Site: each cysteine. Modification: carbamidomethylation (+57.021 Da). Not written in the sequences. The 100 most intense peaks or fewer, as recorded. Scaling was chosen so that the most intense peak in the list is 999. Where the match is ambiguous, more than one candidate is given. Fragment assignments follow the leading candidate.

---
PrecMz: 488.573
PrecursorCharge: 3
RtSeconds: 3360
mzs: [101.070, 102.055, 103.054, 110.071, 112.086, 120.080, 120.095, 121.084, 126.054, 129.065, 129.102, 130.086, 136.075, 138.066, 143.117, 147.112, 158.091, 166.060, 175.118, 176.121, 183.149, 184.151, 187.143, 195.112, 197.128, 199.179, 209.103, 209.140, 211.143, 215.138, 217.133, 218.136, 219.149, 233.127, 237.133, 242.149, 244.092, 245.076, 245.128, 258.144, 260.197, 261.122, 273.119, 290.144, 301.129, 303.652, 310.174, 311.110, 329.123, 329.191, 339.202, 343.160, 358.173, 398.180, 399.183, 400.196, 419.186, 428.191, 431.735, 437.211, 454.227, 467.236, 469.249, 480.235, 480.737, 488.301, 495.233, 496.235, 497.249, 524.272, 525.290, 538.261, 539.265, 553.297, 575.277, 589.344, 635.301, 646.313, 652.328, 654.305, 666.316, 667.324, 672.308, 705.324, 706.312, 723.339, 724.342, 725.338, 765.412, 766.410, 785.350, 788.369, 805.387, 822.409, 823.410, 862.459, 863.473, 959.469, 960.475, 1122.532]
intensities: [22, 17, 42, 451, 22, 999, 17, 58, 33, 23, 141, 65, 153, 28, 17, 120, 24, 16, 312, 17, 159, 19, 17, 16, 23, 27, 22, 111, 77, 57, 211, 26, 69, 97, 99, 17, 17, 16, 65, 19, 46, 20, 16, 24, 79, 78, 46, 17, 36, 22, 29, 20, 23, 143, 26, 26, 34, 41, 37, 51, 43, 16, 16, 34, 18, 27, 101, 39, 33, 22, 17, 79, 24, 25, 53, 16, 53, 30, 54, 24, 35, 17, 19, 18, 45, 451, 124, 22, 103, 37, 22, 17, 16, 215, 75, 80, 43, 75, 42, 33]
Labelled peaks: 175.118 -> y_1 +R; 290.144 -> y_2 +D; 437.211 -> y_3 +F; 538.261 -> y_4 +T; 666.316 -> y_5 +Q; 723.339 -> y_6 +G; 822.409 -> y_7 +V; 959.469 -> y_8 +H; 480.235 -> y_8^2+; 1122.532 -> y_9 +Y; 245.128 -> b_2 +FP; 158.091 -> y_1-NH3; 273.119 -> y_2-NH3; 261.122 -> y_4-NH3^2+; 705.324 -> y_6-H2O; 706.312 -> y_6-NH3; 805.387 -> y_7-NH3; 217.133 -> a_2; 195.112 -> internal PP; 209.140 -> internal HV-CO; 237.133 -> internal HV; 301.129 -> internal YH; 358.173 -> internal PPY; 398.180 -> internal PYH; 400.196 -> internal YHV; 495.233 -> internal PPYH; 497.249 -> internal PYHV; 101.070 -> immonium Q; 110.071 -> immonium H; 112.086 -> immonium R-NH3; 120.080 -> immonium F; 136.075 -> immonium Y; 121.084 -> immonium F 13C; 176.121 -> y_1 13C; 218.136 -> a_2 13C; 399.183 -> internal PYH 13C; 480.737 -> y_8^2+ 13C; 496.235 -> internal PPYH 13C; 539.265 -> y_4 13C; 667.324 -> y_5 13C; 724.342 -> y_6 13C; 823.410 -> y_7 13C; 960.475 -> y_8 13C
Putative peptide: FPPYHVGQTFDR
Assignment confidence: very strong, 99%
Alternative assignments: none
Formula: C69H94N18O18 | Calculated monoisotopic mass: 1462.6993 Da | Share of listed intensity explained: 66% | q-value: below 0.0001 | Protein: Y-box-binding protein 3 (YBX3, P16989) | Location: 237-248

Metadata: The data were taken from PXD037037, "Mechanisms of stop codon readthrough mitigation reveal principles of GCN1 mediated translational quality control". Organisms in this study: Caenorhabditis elegans and Homo sapiens. The digest was prepared with trypsin. MS/MS on Q Exactive HF, fragmentation by HCD.